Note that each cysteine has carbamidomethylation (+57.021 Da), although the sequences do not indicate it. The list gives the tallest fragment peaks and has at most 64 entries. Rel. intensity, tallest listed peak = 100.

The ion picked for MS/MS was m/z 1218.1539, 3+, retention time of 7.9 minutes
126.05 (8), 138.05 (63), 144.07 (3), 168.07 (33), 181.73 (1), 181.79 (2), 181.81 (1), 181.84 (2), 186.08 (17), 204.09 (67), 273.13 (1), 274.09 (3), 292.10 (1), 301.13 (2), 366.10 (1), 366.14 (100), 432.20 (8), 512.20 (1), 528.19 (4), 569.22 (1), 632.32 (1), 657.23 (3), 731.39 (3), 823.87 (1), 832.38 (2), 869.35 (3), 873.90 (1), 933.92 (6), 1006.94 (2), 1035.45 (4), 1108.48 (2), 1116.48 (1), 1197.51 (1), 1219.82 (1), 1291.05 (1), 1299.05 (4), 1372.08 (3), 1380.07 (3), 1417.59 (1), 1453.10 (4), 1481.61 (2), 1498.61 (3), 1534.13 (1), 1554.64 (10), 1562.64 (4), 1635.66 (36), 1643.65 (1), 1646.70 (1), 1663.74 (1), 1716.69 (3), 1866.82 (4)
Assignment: HYTNSSQDVTVPCR with an N-glycan of about 1988 Da, composition not settled, taking the precursor as the M+1 isotope peak
Probability: 0.90
Interpreted peaks:
- 138.05: HexNAc fragment oxonium
- 144.07: HexNAc fragment oxonium
- 168.07: HexNAc-2H2O oxonium
- 186.08: HexNAc-H2O oxonium
- 204.09: HexNAc oxonium
- 273.13: a2
- 301.13: b2
- 366.14: HexHexNAc oxonium
- 432.20: y3
- 528.19: Hex2HexNAc oxonium
- 632.32: y5
- 731.39: y6
- 832.38: Y0 2+
- 933.92: Y1 2+
- 1035.45: Y2 2+
- 1116.48: b10-NH3
- 1197.51: Y4 2+
- 1663.74: Y0
- 1866.82: Y1

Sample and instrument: In terms of species, the sample is from Homo sapiens. Recorded for this sample: run type: pooled QC. The digestion used trypsin. Acquisition: HCD on Orbitrap Fusion Lumos.